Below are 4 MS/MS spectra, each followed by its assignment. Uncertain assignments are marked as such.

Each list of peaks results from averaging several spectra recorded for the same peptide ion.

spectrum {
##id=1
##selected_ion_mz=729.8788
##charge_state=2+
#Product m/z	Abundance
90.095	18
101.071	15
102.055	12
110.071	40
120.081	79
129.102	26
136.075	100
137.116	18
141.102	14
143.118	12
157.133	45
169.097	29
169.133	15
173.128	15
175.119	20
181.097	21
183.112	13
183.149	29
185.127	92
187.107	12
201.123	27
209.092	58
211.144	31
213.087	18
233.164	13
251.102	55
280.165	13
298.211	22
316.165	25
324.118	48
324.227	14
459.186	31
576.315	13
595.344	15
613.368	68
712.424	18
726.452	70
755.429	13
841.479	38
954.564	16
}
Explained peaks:
- 185.127: y(1) +R(+10.01)
- 298.211: y(2) +L
- 613.368: y(5) +PAF
- 726.452: y(6) +I
- 841.479: y(7) +D
- 954.564: y(8) +L
- 209.092: b(2)-H2O
- 324.118: b(3)-H2O
- 102.055: a(1)
- 141.102: internal-PA-CO
- 169.097: internal-PA
- 183.149: internal-IP-CO
- 211.144: internal-IP
- 213.087: internal-PD
- 316.165: internal-PAF
- 120.081: imm F
- 136.075: imm Y
Matches: {"EPDYLDIPAFLR(+10.01)": "99%"}

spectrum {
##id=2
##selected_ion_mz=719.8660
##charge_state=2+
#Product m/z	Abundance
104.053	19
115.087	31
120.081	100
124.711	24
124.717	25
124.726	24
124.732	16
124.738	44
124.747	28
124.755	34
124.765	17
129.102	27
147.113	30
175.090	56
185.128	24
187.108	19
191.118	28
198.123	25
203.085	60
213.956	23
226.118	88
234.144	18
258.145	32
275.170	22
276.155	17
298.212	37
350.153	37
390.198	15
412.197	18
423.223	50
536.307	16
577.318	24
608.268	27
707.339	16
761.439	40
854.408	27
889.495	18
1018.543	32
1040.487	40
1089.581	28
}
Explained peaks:
- 147.113: y(1) +K
- 234.144: y(2) +S
- 577.318: y(5) +TEL
- 761.439: y(7) +GI(+14.02)
- 889.495: y(8) +Q
- 1018.543: y(9) +E
- 1089.581: y(10) +A
- 203.085: b(2) +MA
- 350.153: b(3) +F
- 129.102: y(1)-H2O
- 175.090: a(2)
- 104.053: imm M
- 120.081: imm F
Matches: {"MAFAEQGI(+14.02)TELSK": "99%"}

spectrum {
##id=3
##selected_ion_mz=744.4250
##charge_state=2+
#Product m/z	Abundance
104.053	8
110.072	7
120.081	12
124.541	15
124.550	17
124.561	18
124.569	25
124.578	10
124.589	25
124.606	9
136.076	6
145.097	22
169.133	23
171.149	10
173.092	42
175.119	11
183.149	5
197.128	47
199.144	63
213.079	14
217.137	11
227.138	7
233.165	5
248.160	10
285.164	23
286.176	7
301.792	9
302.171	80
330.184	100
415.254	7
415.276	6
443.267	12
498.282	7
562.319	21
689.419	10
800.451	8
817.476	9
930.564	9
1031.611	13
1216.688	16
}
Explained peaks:
- 248.160: y(2) +TK
- 562.319: y(6)
- 689.419: y(7) +I(+14.02)
- 817.476: y(8) +Q
- 930.564: y(9) +I
- 1031.611: y(10) +T
- 1216.688: y(12) +GQ
- 173.092: b(2) +TA
- 800.451: y(8)-NH3
- 145.097: a(2)
Matches: {"TAVGQTIQI(+14.02)GSGITK": "99%"}

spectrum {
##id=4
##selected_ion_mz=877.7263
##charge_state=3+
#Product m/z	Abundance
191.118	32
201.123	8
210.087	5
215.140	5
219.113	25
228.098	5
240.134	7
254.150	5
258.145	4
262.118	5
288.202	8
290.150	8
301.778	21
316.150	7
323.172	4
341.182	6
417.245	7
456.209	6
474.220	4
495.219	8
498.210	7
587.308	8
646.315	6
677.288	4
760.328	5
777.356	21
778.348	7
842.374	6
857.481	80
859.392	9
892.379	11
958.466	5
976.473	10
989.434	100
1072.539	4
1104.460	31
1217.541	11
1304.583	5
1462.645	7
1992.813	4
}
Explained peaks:
- 288.202: y(2) +LR
- 417.245: y(3) +E
- 646.315: y(5) +ND
- 777.356: y(6) +M
- 892.379: y(7) +D
- 989.434: y(8) +P
- 495.219: y(8)++
- 1104.460: y(9) +D
- 1217.541: y(10) +L
- 1304.583: y(11) +S
- 219.113: b(2) +AF
- 290.150: b(3) +A
- 677.288: b(7)
- 976.473: b(10) +TVV
- 760.328: b(8)-H2O
- 859.392: b(9)-H2O
- 958.466: b(10)-H2O
- 1072.539: b(11)-NH3
- 191.118: a(2)
- 201.123: internal-TV
- 316.150: internal-SLD
- 778.348: y(6) 13C
Matches: {"AFASDNATVVIGT(+79.97)SLDPDMNDELR": "50%", "AFASDNAT(+79.97)VVIGTSLDPDMNDELR": "35%", "AFASDNATVVIGTS(+79.97)LDPDMNDELR": "10%"}

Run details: The analysed material came from Escherichia coli. For these spectra the fragmentation method was HCD.